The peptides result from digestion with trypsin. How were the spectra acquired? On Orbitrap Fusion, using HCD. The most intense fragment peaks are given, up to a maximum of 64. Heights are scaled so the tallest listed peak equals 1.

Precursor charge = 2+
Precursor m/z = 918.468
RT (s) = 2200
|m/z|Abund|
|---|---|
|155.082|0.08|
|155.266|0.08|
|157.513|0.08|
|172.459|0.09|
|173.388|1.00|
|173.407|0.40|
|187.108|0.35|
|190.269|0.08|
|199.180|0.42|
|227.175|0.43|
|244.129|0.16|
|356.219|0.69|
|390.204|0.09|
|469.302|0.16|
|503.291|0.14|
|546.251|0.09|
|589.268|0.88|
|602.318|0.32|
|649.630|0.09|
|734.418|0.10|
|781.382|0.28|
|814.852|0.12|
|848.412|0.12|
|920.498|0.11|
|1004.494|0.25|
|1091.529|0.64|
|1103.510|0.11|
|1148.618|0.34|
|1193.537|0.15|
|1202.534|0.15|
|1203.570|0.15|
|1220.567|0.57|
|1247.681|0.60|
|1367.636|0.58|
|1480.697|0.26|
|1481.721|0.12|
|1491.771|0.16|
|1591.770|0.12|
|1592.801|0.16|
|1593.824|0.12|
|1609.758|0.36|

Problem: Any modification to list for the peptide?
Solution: No, there is none to report.

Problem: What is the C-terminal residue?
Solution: Alanine, A.

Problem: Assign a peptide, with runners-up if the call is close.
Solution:
#1 LIELFESSDSLKETGPA | 0.99

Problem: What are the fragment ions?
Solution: b3 = 356.219; y11 = 1091.529; y13 = 1367.636; y12 = 1220.567; b2 = 227.175; a2 = 199.180; y15 = 1609.758; y2 = 187.108; y6 = 602.318; y14 = 1480.697; y10 = 1004.494; b13 = 1491.771; y3 = 244.129; b14 = 1592.801; b4 = 469.302; internal-IELF = 503.291; y15-H2O = 1591.770; b10-H2O = 1103.510; internal-ELF = 390.204; internal-GP = 155.082

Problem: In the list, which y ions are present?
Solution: y2, y3, y6, y10, y11, y12, y13, y14 and y15.

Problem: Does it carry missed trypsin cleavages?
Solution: n = 1; after K12.

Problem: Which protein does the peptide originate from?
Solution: Methionine synthase (metH, A0A0D8FYZ1), residues 612 to 628.